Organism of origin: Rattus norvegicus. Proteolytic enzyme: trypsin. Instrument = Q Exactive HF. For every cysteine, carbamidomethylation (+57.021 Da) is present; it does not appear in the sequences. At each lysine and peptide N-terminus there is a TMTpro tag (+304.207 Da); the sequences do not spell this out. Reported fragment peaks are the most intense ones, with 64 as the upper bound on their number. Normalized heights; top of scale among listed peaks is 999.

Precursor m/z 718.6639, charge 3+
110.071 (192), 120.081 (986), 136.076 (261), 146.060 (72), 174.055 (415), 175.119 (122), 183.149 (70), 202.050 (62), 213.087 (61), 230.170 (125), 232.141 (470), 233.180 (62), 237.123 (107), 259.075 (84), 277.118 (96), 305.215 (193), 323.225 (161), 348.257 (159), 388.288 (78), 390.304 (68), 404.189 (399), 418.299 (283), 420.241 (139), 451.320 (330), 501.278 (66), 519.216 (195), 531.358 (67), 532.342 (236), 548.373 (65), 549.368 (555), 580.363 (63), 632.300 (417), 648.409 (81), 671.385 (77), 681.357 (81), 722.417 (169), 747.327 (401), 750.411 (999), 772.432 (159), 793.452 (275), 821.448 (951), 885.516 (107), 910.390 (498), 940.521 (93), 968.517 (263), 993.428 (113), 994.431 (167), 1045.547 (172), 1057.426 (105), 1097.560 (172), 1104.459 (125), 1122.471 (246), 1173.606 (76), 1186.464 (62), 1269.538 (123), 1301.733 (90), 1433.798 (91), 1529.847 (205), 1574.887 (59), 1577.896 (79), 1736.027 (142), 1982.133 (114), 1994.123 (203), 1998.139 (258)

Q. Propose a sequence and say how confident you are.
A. LNW(diox)AFEM(ox)YDLDGDGR [fairly high]

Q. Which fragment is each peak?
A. 750.41 (b3+); 120.08 (imm. F); 821.45 (b4+); 910.39 (y8+); 232.14 (y2+); 632.30 (y6+); 747.33 (y7+); 404.19 (y4+); 418.30 (b1+); 793.45 (a4+); 968.52 (b5+); 136.08 (imm. Y); 1122.47 (y10-CH4SO+); 532.34 (b2+); 519.22 (y5+); 305.22 (whole tag); 1097.56 (b6+); 722.42 (a3+); 1269.54 (y11-CH4SO+); 175.12 (y1+); 993.43 (y9-CH4SO+); 1057.43 (y9+); 277.12 (int FE); 940.52 (a5+); 390.30 (a1+); 1186.46 (y10+)

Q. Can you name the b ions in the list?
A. b1, b2, b3, b4, b5 and b6.